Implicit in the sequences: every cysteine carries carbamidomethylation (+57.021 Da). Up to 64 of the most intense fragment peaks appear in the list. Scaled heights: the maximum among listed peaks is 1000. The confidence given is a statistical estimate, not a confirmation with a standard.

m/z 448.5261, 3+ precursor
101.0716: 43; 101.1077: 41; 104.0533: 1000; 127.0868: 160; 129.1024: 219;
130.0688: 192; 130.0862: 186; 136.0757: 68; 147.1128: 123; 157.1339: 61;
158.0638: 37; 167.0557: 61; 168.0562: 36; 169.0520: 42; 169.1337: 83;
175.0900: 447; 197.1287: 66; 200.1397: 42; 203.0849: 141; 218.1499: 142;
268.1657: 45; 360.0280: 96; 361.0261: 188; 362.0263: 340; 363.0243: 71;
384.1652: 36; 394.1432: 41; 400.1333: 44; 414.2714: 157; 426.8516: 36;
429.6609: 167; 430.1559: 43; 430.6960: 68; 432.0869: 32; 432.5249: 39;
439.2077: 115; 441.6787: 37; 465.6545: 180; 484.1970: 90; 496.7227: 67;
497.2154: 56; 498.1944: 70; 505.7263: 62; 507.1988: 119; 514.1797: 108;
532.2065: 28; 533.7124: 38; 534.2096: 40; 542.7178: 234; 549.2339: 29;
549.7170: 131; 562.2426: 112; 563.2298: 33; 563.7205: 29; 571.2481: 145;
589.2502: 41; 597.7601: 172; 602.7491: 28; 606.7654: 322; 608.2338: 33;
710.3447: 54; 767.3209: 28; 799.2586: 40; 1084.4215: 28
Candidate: MAMDSLQDPVAK with a calcium ion in place of two protons (+37.947 Da); the site is not settled
Assignment confidence: very likely
Lower-ranked matches: none close
Source protein: Soluble lytic murein transglycosylase SdpA (sdpA, A0A0H3C7P1)
Taxon: Caulobacter vibrioides
Neutral mass: 1342.556 Da
Matched peaks:
* 101.07 = imm Q
* 101.11 = imm K
* 104.05 = imm M
* 129.10 = y1-H2O
* 130.09 = y1-NH3
* 147.11 = y1
* 169.13 = internal-PV-CO
* 175.09 = a2
* 197.13 = internal-PV
* 200.14 = y2-H2O
* 203.08 = b2
* 218.15 = y2
* 268.17 = internal-PVA
* 414.27 = y4
* 439.21 = y8-H2O(2+)
* 496.72 = y9-H2O(2+)
* 497.22 = y9-NH3(2+)
* 505.73 = y9(2+)
* 549.23 = y5-H2O
* 562.24 = y10-H2O(2+)
* 571.25 = y10(2+)
* 597.76 = y11-H2O(2+)
* 606.77 = y11(2+)

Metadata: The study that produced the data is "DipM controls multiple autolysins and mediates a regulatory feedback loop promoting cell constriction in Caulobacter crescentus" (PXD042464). Sample organism: Caulobacter vibrioides. Conditions of this sample: strain: NA1000 derivative; material: cells; extract: anti-FLAG co-immunoprecipitation after formaldehyde crosslinking. The peptides result from digestion with trypsin. Spectra were acquired by HCD fragmentation; the instrument was Q Exactive Plus.